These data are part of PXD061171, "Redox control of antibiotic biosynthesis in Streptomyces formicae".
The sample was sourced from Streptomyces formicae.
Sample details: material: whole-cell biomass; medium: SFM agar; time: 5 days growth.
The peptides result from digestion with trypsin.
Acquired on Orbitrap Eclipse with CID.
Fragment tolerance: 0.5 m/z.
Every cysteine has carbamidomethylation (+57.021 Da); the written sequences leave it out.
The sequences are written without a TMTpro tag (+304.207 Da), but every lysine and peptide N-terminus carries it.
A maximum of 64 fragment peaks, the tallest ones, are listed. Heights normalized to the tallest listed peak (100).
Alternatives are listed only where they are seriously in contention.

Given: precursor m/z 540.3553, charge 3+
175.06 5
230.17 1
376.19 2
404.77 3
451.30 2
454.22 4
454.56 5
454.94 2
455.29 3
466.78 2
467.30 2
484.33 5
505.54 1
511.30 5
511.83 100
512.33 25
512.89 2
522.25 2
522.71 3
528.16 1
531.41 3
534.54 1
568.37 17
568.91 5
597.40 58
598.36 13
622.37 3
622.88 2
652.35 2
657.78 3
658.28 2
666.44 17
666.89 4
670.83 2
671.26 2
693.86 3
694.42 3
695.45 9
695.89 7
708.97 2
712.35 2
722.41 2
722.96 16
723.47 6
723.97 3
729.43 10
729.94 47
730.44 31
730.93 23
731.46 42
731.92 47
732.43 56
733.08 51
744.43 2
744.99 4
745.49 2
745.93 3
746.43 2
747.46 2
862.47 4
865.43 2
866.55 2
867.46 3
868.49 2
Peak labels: [(175.06, "y1"), (484.33, "y4"), (511.83, "b4++"), (568.37, "b5++"), (597.40, "y5"), (598.36, "y5 M+1"), (622.37, "y8++"), (666.44, "b7++"), (695.45, "y6-NH3"), (712.35, "y6"), (722.96, "b8++")]
Likeliest peptide: AKVDIPVLR (0.99)
Modifications: only the fixed ones
Calculated mass: 1618.0427 Da
Precursor error: +0.8 ppm
Explained intensity: 35%
Backbone bonds with an ion: 6 of 8
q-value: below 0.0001
Source protein: Indole-3-glycerol phosphate synthase (trpC, A0A291Q6C1)
Residues: 107-115
Organism: Streptomyces formicae
Residues the ladder does not order: K2-V3, P6-V7